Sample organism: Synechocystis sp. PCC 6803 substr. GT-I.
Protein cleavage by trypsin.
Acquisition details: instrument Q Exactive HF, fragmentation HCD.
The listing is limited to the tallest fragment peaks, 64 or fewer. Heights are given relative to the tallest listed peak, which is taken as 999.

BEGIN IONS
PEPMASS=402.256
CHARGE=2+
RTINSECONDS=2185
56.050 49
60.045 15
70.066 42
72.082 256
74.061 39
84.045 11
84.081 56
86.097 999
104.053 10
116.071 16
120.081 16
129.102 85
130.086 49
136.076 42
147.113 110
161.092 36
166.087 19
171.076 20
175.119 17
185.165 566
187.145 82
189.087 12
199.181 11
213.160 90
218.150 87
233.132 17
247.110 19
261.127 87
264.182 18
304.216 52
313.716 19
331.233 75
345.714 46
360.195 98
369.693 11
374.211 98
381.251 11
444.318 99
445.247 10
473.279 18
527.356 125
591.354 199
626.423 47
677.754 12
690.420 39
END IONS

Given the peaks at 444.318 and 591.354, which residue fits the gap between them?
A difference of 147.036 is observed; it matches methionine (M) with oxidation, residue mass 147.035.

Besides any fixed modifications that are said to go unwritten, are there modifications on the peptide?
Modified: yes (oxidation on M3).

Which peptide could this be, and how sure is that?
LVM(+15.99)LLAK
Reliability: very strong

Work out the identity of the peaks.
147.113 y1 | 218.150 y2 | 331.233 y3 | 444.318 y4 | 591.354 y5 | 690.420 y6 | 345.714 y6++ | 213.160 b2 | 360.195 b3 | 473.279 b4 | 129.102 y1-H2O | 130.086 y1-NH3 | 527.356 y5-CH4SO | 626.423 y6-CH4SO | 313.716 y6-CH4SO++ | 185.165 a2 | 233.132 internal M(+15.99)L-CO | 247.110 internal VM(+15.99) | 261.127 internal M(+15.99)L | 374.211 internal M(+15.99)LL | 445.247 internal M(+15.99)LLA | 72.082 imm. V | 84.081 imm. K-NH3 | 86.097 imm. L/I | 104.053 imm. M

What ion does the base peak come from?
m/z 86.097 corresponds to imm. L/I, i.e. the immonium ion of leucine or isoleucine.